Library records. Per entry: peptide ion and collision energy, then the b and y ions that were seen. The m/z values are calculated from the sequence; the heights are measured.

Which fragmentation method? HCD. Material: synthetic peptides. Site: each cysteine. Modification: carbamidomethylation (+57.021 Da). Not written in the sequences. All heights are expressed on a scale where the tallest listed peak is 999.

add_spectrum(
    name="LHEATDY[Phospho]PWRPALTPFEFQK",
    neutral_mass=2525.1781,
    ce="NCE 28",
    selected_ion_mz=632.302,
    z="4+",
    productMz=np.array([910.334,896.451,866.398,815.874,808.933,795.404,759.332,698.351,675.287,667.305,552.278,551.282,451.230,448.729,422.240,398.205,380.193,251.150,147.113]),
    intensity=np.array([100,40,140,559,110,989,460,240,120,190,50,180,120,50,50,999,160,330,40]),
    ion=["b(7)","y(7)","b(14) 2+","b(13) 2+","y(13) 2+","y(6)","b(12) 2+","y(5)","b(10) 2+","b(6)","b(5)","y(4)","b(4)","y(7) 2+","y(3)","y(6) 2+","b(3)","b(2)","y(1)"]
)

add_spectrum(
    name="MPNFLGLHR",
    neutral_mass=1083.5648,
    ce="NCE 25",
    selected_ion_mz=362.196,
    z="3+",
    productMz=np.array([856.479,742.436,660.317,595.367,490.212,482.283,477.269,428.743,425.262,371.722,343.143,312.178,298.187,241.645,229.101,213.135,175.119,156.593]),
    intensity=np.array([330,420,20,430,140,999,859,170,120,80,70,280,60,50,30,50,190,80]),
    ion=["y(7)","y(6)","b(6)","y(5)","b(4)","y(4)","y(8) 2+","y(7) 2+","y(3)","y(6) 2+","b(3)","y(2)","y(5) 2+","y(4) 2+","b(2)","y(3) 2+","y(1)","y(2) 2+"]
)

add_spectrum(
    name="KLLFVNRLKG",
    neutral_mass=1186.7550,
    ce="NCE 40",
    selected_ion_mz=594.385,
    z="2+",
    productMz=np.array([1059.667,984.635,946.583,871.551,833.499,715.450,686.431,587.362,473.319,417.253,355.270,317.218,242.186,204.134]),
    intensity=np.array([466,44,999,155,822,22,400,200,89,22,89,44,200,111]),
    ion=["y(9)","b(8)","y(8)","b(7)","y(7)","b(6)","y(6)","y(5)","y(4)","y(7) 2+","b(3)","y(3)","b(2)","y(2)"]
)

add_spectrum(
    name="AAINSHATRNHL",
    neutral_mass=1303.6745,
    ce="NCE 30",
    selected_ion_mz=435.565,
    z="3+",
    productMz=np.array([1049.524,935.481,848.449,711.390,640.353,617.326,587.297,581.807,539.305,525.265,468.244,424.728,269.161,256.166,143.081]),
    intensity=np.array([30,80,80,340,140,360,50,779,60,999,320,320,60,30,300]),
    ion=["y(9)","y(8)","y(7)","y(6)","y(5)","y(11) 2+","b(11) 2+","y(10) 2+","y(4)","y(9) 2+","y(8) 2+","y(7) 2+","y(2)","b(3)","b(2)"]
)

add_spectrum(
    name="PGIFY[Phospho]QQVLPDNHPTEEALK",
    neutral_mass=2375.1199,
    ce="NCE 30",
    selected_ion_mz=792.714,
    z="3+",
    productMz=np.array([1589.715,1363.685,1250.601,1126.533,1058.972,1038.521,1013.449,924.479,914.381,787.420,786.322,682.346,658.264,625.804,519.764,415.234,331.234,268.166,260.197,155.081,147.113]),
    intensity=np.array([60,100,999,410,170,60,500,60,480,869,210,390,210,839,280,90,60,190,100,350,290]),
    ion=["b(13)","y(12)","y(11)","b(9)","b(18) 2+","y(9)","b(8)","y(8)","b(7)","y(7)","b(6)","y(12) 2+","b(5)","y(11) 2+","y(9) 2+","b(4)","y(3)","b(3)","y(2)","b(2)","y(1)"]
)

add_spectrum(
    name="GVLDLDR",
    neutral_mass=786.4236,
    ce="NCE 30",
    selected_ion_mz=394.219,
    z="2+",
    productMz=np.array([631.341,613.319,518.257,403.230,385.208,316.174,290.146,270.181,175.119,157.097]),
    intensity=np.array([999,20,739,599,30,20,50,20,320,240]),
    ion=["y(5)","b(6)","y(4)","y(3)","b(4)","y(5) 2+","y(2)","b(3)","y(1)","b(2)"]
)

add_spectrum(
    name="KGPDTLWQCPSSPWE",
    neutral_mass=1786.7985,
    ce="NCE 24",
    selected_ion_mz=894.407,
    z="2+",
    productMz=np.array([1357.620,1270.589,1176.478,1086.504,990.399,926.473,862.340,820.880,798.414,727.840,702.309,679.314,612.335,592.282,543.755,518.225,499.251,431.193,398.203,334.140]),
    intensity=np.array([210,50,30,200,40,130,120,90,90,30,250,20,90,10,20,130,20,999,20,80]),
    ion=["b(12)","b(11)","y(9)","b(9)","y(8)","b(8)","y(7)","b(14) 2+","b(7)","b(13) 2+","y(6)","b(12) 2+","b(6)","b(10) 2+","b(9) 2+","y(4)","b(5)","y(3)","b(4)","y(2)"]
)

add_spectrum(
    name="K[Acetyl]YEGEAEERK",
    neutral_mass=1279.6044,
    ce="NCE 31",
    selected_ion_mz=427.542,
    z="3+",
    productMz=np.array([947.443,818.400,761.379,720.320,649.283,632.336,561.299,555.757,520.240,474.225,463.219,432.257,409.704,381.193,334.176,316.672,303.214,281.153,216.632,152.111,147.113]),
    intensity=np.array([190,899,130,30,150,999,929,629,240,559,280,819,490,60,460,519,310,60,30,140,90]),
    ion=["y(8)","y(7)","y(6)","b(6)","b(5)","y(5)","y(4)","y(9) 2+","b(4)","y(8) 2+","b(3)","y(3)","y(7) 2+","y(6) 2+","b(2)","y(5) 2+","y(2)","y(4) 2+","y(3) 2+","y(2) 2+","y(1)"]
)

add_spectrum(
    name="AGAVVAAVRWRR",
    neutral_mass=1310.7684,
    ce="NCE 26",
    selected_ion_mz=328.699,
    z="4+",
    productMz=np.array([556.844,507.309,457.775,422.257,414.251,395.244,386.738,371.565,338.542,305.519,200.103,175.119,129.066]),
    intensity=np.array([360,999,739,90,90,50,40,110,140,30,30,260,150]),
    ion=["y(9) 2+","y(8) 2+","y(7) 2+","y(6) 2+","y(11) 3+","y(10) 3+","y(5) 2+","y(9) 3+","y(8) 3+","y(7) 3+","b(3)","y(1)","b(2)"]
)

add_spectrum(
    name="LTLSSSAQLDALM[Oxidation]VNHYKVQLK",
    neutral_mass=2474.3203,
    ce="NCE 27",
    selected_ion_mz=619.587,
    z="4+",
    productMz=np.array([1074.560,1031.043,1029.584,987.527,944.011,915.541,908.493,844.464,788.415,787.922,777.079,754.403,730.408,716.709,694.890,687.698,660.356,658.687,638.348,605.998,589.319,564.830,563.312,525.617,515.296,487.275,415.255,388.255,260.197,244.166,215.139,147.113]),
    intensity=np.array([200,160,20,120,170,20,220,679,969,999,20,160,350,70,280,60,30,30,210,20,40,40,70,30,20,40,50,30,40,20,320,40]),
    ion=["y(19) 2+","y(18) 2+","y(8)","y(17) 2+","y(16) 2+","y(7)","y(15) 2+","y(14) 2+","b(8)","y(13) 2+","b(21) 3+","y(20) 3+","y(12) 2+","y(19) 3+","y(11) 2+","y(18) 3+","b(7)","y(17) 3+","y(10) 2+","y(15) 3+","b(6)","y(9) 2+","y(14) 3+","y(13) 3+","y(8) 2+","y(12) 3+","b(4)","y(3)","y(2)","y(4) 2+","b(2)","y(1)"]
)

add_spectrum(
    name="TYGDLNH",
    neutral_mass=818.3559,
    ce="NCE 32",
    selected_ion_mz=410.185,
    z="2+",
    productMz=np.array([718.315,555.252,498.231,383.204,359.661,270.120,265.118,156.077]),
    intensity=np.array([90,809,90,180,20,460,90,999]),
    ion=["y(6)","y(5)","y(4)","y(3)","y(6) 2+","y(2)","b(2)","y(1)"]
)